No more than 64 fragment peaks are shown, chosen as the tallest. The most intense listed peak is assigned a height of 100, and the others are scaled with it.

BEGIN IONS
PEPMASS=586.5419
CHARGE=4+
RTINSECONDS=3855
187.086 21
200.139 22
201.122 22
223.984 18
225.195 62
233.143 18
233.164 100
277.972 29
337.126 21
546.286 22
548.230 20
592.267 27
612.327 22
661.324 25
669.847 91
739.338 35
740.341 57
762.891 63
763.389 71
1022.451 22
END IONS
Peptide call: LFGLDDSAWDLNSYKDDLKK, highly likely, 90%
Mods: none
Elemental formula: C106H159N25O35
Calculated monoisotopic mass: 2342.1430 Da
Error: -1.9 ppm
Share of listed intensity explained: 51%
Order taken from the database: L1-D5, S7-A8, L11-K20
Marked peaks: 233.164 (a2) | 546.286 (b5) | 612.327 (y10(2+)) | 661.324 (b6) | 669.847 (y11(2+)) | 762.891 (y12(2+)) | 763.389 (y12(2+) iso1)

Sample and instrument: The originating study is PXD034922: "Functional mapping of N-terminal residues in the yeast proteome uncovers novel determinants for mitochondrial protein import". Sampled organism(s): Saccharomyces cerevisiae. The study tests whether N-terminal acetyltransferases NatA, NatB and NatC bind translating ribosomes that make specific sets of proteins, especially mitochondrial precursors for NatC. Protein A-tagged catalytic subunits (Ard1p, Nat3p, Mak3p) were immunoprecipitated by selective translating ribosome affinity purification, with an untagged strain as control. Co-purified proteins were identified by label-free LC-MS/MS in two independent experiments. Sample details: strain: BY4741; material: cells; genotype: ARD1-protein A tagged; treatment: bait Ard1p (NatA); extract: IgG affinity purification of translating ribosomes (sel-TRAP). Cleavage enzyme: trypsin. Spectra were acquired by HCD fragmentation; the instrument was Q Exactive.